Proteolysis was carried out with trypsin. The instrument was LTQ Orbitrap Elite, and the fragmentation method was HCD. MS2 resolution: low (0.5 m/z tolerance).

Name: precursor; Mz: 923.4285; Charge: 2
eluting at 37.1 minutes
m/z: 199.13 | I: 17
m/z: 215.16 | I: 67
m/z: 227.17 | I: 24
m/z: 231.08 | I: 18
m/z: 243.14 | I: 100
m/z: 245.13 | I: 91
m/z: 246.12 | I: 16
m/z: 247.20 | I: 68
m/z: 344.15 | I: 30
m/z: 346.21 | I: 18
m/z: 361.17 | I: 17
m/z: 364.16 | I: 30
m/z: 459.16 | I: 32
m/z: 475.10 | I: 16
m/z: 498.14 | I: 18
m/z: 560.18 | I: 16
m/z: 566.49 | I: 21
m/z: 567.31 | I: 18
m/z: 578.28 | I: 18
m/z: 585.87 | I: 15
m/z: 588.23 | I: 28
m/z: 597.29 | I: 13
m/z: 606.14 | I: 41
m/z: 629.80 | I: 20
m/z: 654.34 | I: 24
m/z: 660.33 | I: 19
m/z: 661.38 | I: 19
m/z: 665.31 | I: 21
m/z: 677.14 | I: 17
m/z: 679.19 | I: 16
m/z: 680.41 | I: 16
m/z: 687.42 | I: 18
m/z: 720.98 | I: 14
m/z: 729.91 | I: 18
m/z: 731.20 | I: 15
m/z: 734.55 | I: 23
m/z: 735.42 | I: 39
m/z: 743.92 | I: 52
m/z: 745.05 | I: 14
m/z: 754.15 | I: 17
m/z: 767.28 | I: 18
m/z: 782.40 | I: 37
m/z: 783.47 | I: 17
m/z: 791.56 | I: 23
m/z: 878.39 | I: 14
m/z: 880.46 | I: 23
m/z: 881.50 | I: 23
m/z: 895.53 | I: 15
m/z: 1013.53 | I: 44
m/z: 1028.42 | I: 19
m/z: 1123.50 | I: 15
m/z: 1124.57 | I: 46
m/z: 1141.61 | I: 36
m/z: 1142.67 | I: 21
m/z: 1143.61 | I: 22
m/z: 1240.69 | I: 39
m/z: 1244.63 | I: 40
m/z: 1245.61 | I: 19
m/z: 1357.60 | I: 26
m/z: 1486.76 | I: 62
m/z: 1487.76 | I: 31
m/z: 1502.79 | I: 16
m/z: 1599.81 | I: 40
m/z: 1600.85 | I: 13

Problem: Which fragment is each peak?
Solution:
| m/z | ion |
|---|---|
| 247.20 | y2 +ID |
| 1013.53 | y9 |
| 1141.61 | y10 +Q |
| 1240.69 | y11 +V |
| 1502.79 | y13 +DF |
| 243.14 | b2 +LE |
| 344.15 | b3 +T |
| 459.16 | b4 +D |
| 1357.60 | b12 |
| 1486.76 | b13 +E |
| 743.92 | b13^2 |
| 1599.81 | b14 +I |
| 1124.57 | y10-NH3 |
| 588.23 | b5-H2O |
| 687.42 | b6-H2O |
| 215.16 | a2 |
| 578.28 | a5 |
| 1143.61 | a10 |
| 1142.67 | y10 isotope |
| 1487.76 | b13 isotope |
| 1600.85 | b14 isotope |

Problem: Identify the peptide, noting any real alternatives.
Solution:
- LETDFVQSNHEGEIID - 99%